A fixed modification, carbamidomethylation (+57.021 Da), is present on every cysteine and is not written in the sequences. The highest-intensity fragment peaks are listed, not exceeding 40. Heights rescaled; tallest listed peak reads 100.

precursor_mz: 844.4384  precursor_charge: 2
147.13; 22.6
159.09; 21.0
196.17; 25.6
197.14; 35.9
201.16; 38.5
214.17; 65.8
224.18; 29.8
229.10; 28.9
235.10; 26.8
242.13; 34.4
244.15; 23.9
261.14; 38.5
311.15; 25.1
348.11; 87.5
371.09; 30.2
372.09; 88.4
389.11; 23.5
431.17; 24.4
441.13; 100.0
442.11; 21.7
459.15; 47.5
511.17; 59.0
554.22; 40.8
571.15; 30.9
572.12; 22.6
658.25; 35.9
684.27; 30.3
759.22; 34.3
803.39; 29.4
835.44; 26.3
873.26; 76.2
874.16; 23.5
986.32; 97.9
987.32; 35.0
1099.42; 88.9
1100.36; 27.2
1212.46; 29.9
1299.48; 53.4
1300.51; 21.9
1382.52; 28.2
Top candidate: QLM[Oxidation]SLIINTFYSNK
Certainty: very high
Mods: oxidation on M3
Monoisotopic mass: 1686.8651 Da
Explained intensity: 70%
Residues whose order the peaks leave open: Q1-L2
Assigned peaks: 986.32: y8, 1099.42: y9, 372.09: b3-NH3, 348.11: y3, 873.26: y7, 214.17: a2, 511.17: y4, 1299.48: y11, 459.15: b4-NH3, 261.14: y2, 658.25: y5, 987.32: y8 iso1, 242.13: b2, 759.22: y6, 571.15: b5-H2O, 684.27: b6-H2O, 371.09: b3-H2O, 1212.46: y10, 224.18: b2-H2O, 1100.36: y9 iso1, 835.44: precursor-H2O 2+, 389.11: b3, 874.16: y7 iso1, 147.13: y1, 1300.51: y11 iso1

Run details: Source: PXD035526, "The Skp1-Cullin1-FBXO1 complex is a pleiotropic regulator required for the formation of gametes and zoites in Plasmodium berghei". The sample material stems from Plasmodium berghei anka. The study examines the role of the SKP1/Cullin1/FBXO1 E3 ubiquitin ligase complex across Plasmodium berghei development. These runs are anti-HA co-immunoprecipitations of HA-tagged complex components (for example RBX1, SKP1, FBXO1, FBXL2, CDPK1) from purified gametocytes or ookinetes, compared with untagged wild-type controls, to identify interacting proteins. Recorded for this sample: strain: ANKA; extract: anti-HA co-immunoprecipitation. Fragments were measured at unit resolution, so match them within 0.5 m/z.